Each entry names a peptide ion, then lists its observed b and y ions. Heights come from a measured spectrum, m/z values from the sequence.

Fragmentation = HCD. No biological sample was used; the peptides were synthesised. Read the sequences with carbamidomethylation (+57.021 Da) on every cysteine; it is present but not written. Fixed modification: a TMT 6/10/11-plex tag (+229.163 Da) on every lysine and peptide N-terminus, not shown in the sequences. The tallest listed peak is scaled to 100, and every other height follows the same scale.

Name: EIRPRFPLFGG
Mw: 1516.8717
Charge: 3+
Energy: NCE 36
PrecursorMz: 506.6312
m_z: [133.061,280.129,314.703,359.213,441.280,472.297,490.266,514.814,563.340,580.340,619.882,637.334,693.416,890.488]
I: [56,32,44,75,14,14,5,12,19,100,53,7,12,41]
ann: ["y2","y3","b3^2","b1","b5^2","b2","y5","b6^2","b7^2","y10^2","b8^2","y6","b9^2","y8"]

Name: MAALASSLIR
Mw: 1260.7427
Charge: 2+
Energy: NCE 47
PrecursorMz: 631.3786
m_z: [175.119,288.203,361.211,401.287,432.248,488.319,503.285,575.351,616.369,646.388,687.406,759.472,774.438,830.509,861.470,901.547]
I: [100,11,46,6,44,6,77,9,65,9,34,6,23,8,12,13]
ann: ["y1","y2","b1","y3","b2","y4","b3","y5","b4","y6","b5","y7","b6","y8","b7","y9"]

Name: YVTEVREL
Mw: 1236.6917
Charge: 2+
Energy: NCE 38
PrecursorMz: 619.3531
m_z: [132.102,261.145,393.234,417.246,489.285,492.302,516.314,553.806,593.350,645.357,722.392,746.404,821.461,845.473]
I: [7,3,41,8,39,29,84,14,29,6,100,14,21,25]
ann: ["y1","y2","b1","y3","b6^2","b2","y4","b7^2","b3","y5","b4","y6","b5","y7"]

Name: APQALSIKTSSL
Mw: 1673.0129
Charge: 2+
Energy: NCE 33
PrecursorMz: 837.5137
m_z: [301.207,398.260,526.319,597.356,634.411,684.934,687.414,710.440,728.450,764.472,771.966,797.472,877.556,910.556,964.588,1077.672,1148.709,1276.767,1373.820]
I: [100,2,8,11,20,15,25,11,15,16,15,6,7,4,18,8,10,2,34]
ann: ["b1","b2","b3","b4","b8^2","b9^2","y11^2","b5","b10^2","y5","b11^2","b6","y6","b7","y7","y8","y9","y10","y11"]

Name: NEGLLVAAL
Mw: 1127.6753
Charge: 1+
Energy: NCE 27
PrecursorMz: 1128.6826
m_z: [344.213,473.256,530.277,643.361,756.445,855.514,926.551,997.588]
I: [7,16,7,36,70,100,68,48]
ann: ["b1","b2","b3","b4","b5","b6","b7","b8"]

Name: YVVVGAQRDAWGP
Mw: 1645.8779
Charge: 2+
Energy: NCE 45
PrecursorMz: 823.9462
m_z: [116.071,173.092,359.171,393.234,492.302,551.832,591.370,609.346,690.439,701.337,747.460,818.497,829.395,900.432,946.556,957.454,1056.522,1155.591,1254.659]
I: [19,20,3,100,74,2,58,8,22,4,26,11,2,2,4,8,7,5,5]
ann: ["y1","y2","y3","b1","b2","b8^2","b3","b9^2","b4","y6","b5","b6","y7","y8","b7","y9","y10","y11","y12"]

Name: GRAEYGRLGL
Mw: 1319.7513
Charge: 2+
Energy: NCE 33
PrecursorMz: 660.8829
m_z: [132.102,189.123,287.192,302.207,443.293,458.309,510.283,514.330,515.330,517.791,566.825,595.336,643.372,678.393,807.436,863.457,878.473]
I: [3,12,6,5,33,3,100,5,11,9,13,35,81,75,7,6,29]
ann: ["y1","y2","b1","y3","b2","y4","b7^2","b3","y5","y9^2","b8^2","b9^2","b4","y6","y7","b6","y8"]

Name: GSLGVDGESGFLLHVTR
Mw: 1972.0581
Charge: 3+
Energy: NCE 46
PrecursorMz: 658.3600
m_z: [175.119,256.651,276.167,287.192,313.193,374.224,375.235,487.308,512.294,544.329,625.378,643.398,738.462,758.425,815.446,885.531,942.552,944.489,1029.584,1031.521,1088.542,1215.648]
I: [34,10,13,10,2,39,23,34,23,100,19,20,10,29,14,3,5,5,5,3,4,1]
ann: ["y1","y4^2","y2","b1","y5^2","b2","y3","b3","y4","b4","y5","b5","y6","b6","b7","y7","y8","b8","y9","b9","b10","y11"]

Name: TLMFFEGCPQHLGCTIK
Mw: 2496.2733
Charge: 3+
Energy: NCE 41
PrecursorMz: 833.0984
m_z: [331.218,376.276,444.302,489.360,575.342,590.407,722.411,750.438,807.460,869.479,920.544,998.522,1055.543,1057.603,1215.574,1440.685]
I: [53,64,77,18,100,12,85,6,29,32,14,25,21,7,8,3]
ann: ["b1","y1","b2","y2","b3","y3","b4","y4","y5","b5","y6","b6","b7","y7","b8","b10"]

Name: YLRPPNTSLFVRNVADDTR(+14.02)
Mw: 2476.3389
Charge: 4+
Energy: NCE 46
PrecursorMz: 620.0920
m_z: [189.135,290.182,331.713,380.239,393.234,405.209,485.787,506.318,520.236,536.311,579.827,591.273,596.675,603.815,629.698,636.369,662.419,690.342,691.720,709.903,730.062,754.397,759.438,804.385,811.418,859.945,908.471,986.522,1158.647,1271.731]
I: [21,100,6,3,19,8,1,51,2,2,6,4,1,2,1,8,5,2,4,7,2,5,2,3,3,3,5,4,3,3]
ann: ["y1","y2","b3^2","b4^2","b1","y3","b6^2","b2","y4","b7^2","b8^2","y5","b13^3","y10^2","b14^3","b9^2","b3","y6","b16^3","b10^2","b17^3","y13^2","b11^2","y7","y14^2","y15^2","y16^2","y17^2","b8","b9"]

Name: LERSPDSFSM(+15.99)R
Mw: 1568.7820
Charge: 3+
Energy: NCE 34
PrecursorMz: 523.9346
m_z: [175.119,314.703,343.254,358.219,406.745,409.186,428.187,464.258,472.297,507.775,549.753,556.255,581.309,624.825,643.287,758.314,855.367]
I: [12,19,3,10,1,3,3,100,7,7,2,3,8,13,15,2,2]
ann: ["y1","b3^2","b1","b4^2","b5^2","y3","y7^2","b6^2","b2","b7^2","y9^2","y4","b8^2","b9^2","y5","y6","y7"]